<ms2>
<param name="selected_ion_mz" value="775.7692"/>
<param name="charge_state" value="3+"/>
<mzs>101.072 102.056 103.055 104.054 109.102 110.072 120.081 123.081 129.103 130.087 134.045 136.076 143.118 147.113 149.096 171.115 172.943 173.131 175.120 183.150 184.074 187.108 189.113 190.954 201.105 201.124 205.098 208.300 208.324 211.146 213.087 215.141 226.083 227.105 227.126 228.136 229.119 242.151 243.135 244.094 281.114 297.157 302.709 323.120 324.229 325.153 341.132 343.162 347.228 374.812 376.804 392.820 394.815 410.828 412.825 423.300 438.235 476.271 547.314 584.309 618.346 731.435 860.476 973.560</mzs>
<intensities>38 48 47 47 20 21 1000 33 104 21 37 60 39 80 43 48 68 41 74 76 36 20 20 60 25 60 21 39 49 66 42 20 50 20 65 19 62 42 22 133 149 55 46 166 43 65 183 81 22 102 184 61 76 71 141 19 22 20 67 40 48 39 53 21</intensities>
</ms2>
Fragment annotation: {"y1 +K": 147.11, "y3 +TV": 347.23, "y4 +E": 476.27, "y5 +A": 547.31, "y6 +A": 618.35, "y7 +L": 731.44, "y8 +E": 860.48, "y9 +I": 973.56, "b2 +EN": 244.09, "b3 +V": 343.16, "b5 +LQ": 584.31, "y1-H2O": 129.10, "y1-NH3": 130.09, "b2-H2O": 226.08, "b3-H2O": 325.15, "b4-H2O": 438.24, "a1": 102.06, "imm. Q": 101.07}
Best match: ENVLQPLLVSTSAIELAAETVK
Estimated probability: 99%
Modifications: none; Elemental formula: C103H177N25O35; Share of listed intensity explained: 21%; Protein: T-complex protein 1 subunit delta (NCU02839, Q7RV38); Location: 500-521; Precursor neutral mass: 2324.286 Da

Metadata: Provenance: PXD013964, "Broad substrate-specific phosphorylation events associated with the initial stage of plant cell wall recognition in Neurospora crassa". The sample under study is from Neurospora crassa. Sample details: strain: FGSC 2489; genotype: wild type; medium: Vogel's salts, pre-grown on 2% sucrose; treatment: cellobiose; dose: 0.5%; time: 2 minute; extract: IMAC phosphopeptide enrichment. Digest: trypsin. The experiment used Q Exactive as its mass spectrometer.